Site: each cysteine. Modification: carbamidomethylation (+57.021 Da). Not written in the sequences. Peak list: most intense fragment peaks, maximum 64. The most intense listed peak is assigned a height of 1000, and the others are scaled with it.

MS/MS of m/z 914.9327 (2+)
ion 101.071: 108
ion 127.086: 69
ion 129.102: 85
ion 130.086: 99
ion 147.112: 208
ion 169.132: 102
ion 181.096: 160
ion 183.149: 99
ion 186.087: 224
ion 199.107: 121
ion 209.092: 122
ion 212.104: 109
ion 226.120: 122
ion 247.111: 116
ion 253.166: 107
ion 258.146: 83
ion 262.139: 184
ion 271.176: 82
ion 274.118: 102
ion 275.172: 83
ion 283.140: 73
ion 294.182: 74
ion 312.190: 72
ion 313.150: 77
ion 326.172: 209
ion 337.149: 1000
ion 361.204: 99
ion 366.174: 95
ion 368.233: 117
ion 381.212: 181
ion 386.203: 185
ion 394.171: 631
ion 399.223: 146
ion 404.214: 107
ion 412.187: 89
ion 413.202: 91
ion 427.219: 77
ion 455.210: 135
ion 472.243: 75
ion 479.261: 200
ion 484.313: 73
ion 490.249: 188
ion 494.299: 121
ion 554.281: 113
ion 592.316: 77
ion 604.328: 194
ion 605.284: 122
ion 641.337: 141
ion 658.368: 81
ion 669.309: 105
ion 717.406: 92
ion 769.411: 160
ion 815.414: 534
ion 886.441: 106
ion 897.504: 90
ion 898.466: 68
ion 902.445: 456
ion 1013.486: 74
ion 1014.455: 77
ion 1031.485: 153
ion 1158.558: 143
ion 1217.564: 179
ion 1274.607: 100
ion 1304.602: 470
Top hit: EPQGISWESPLDEVDK
Certainty: confident
Alternatives: none
Elemental formula: C80H121N19O30
Calculated monoisotopic mass: 1827.8527 Da
Precursor mass error: -1.0 ppm
Explained intensity: 66%
Cleavages seen: 11 of 15
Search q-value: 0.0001
Order not shown by the fragments: E1-G4, P10-L11
Peak annotations: {"101.07": "immonium Q", "129.10": "y1-H2O", "130.09": "y1-NH3", "147.11": "y1", "186.09": "internal-QG", "199.11": "a2", "209.09": "b2-H2O", "226.12": "internal-PQ", "258.15": "internal-GIS", "262.14": "y2", "274.12": "internal-SW", "283.14": "internal-PQG", "326.17": "internal-PLD", "337.15": "b3-H2O", "361.20": "y3", "386.20": "internal-QGIS", "394.17": "b4-H2O", "412.19": "b4", "413.20": "internal-SPLD", "427.22": "internal-ESPL", "455.21": "internal-PLDE", "472.24": "y4-H2O", "490.25": "y4", "554.28": "internal-PLDEV", "605.28": "y5", "669.31": "internal-PLDEVD", "815.41": "y7", "902.45": "y8", "1013.49": "y9-H2O", "1014.46": "b9", "1031.49": "y9", "1217.56": "y10", "1304.60": "y11"}

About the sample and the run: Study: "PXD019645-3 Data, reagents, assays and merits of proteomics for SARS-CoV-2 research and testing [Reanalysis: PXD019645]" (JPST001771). Experimental condition: material: cells. Cleaved with trypsin. Note that the instrument was Orbitrap Fusion Lumos.